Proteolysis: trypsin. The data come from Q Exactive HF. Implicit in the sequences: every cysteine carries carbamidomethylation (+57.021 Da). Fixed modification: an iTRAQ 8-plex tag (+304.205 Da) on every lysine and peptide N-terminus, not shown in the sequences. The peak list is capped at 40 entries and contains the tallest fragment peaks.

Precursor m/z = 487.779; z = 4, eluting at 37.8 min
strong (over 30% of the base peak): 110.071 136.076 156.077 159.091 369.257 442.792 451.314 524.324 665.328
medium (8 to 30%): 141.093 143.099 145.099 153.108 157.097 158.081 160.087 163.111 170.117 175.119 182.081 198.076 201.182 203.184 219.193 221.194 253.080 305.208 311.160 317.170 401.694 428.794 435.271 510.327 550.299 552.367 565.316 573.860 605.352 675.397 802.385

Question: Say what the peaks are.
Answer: 110.071 Imm-H, 136.076 Imm-Y, 524.324 b(3)(2+), 442.792 b(2)(2+), 369.257 b(1)(2+), 665.328 y(5), 175.119 y(1), 550.299 y(4), 401.694 y(6)(2+), 802.385 y(6), 573.860 b(4)(2+), 435.271 y(3)

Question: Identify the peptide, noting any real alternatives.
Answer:
#1 KFYVHN[Deamidated]DIFR (prob. 99%)

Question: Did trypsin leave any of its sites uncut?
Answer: 1 in total, after K1.